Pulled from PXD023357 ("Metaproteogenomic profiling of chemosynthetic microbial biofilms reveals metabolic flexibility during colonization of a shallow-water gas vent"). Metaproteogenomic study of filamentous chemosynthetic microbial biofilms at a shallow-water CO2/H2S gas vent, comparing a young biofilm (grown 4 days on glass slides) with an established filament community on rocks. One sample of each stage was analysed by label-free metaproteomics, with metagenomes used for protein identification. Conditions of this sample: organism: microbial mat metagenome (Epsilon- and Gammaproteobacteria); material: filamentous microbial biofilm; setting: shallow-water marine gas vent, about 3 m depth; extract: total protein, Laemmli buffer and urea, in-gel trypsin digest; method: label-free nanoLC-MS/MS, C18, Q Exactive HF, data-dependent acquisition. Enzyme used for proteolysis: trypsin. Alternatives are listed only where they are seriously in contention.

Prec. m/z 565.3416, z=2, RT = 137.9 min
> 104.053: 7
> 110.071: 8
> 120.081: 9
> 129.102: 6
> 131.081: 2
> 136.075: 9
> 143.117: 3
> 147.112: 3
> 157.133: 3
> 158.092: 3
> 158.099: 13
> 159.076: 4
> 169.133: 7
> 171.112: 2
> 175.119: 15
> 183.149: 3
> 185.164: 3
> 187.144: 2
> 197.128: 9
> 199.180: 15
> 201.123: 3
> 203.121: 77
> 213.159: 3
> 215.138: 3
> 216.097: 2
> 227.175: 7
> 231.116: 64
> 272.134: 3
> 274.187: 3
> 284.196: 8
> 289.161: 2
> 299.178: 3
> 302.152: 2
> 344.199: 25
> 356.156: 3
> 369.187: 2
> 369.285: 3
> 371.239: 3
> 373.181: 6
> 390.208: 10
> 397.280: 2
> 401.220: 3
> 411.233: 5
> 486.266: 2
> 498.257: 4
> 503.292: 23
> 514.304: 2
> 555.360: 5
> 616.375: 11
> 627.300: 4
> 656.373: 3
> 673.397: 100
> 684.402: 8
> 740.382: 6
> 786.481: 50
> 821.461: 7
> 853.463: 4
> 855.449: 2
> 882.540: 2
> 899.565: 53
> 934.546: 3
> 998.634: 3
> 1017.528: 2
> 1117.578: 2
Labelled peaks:
m/z 175.119: y1 +R
m/z 289.161: y2 +N
m/z 390.208: y3 +T
m/z 503.292: y4 +I
m/z 616.375: y5 +I
m/z 673.397: y6 +G
m/z 786.481: y7 +L
m/z 899.565: y8 +L
m/z 998.634: y9 +V
m/z 231.116: b2 +MV
m/z 344.199: b3 +L
m/z 514.304: b5 +LG
m/z 158.092: y1-NH3
m/z 272.134: y2-NH3
m/z 373.181: y3-NH3
m/z 486.266: y4-NH3
m/z 656.373: y6-NH3
m/z 882.540: y8-NH3
m/z 203.121: a2
m/z 143.117: internal-LG-CO
m/z 171.112: internal-LG
m/z 185.164: internal-VL-CO
m/z 187.144: internal-IT-CO
m/z 197.128: internal-IT-H2O
m/z 199.180: internal-LL-CO
m/z 213.159: internal-VL
m/z 215.138: internal-IT
m/z 216.097: internal-TN
m/z 227.175: internal-LL
m/z 284.196: internal-LLG
m/z 397.280: internal-LLGI
m/z 104.053: imm. M
Sequence: MVLLGIITNR, probability 0.99
Modifications: none
Theoretical neutral mass: 1128.6689 Da
Mass error: -0.2 ppm
Matched intensity: 78%
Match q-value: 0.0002
Precursor neutral mass: 1128.669 Da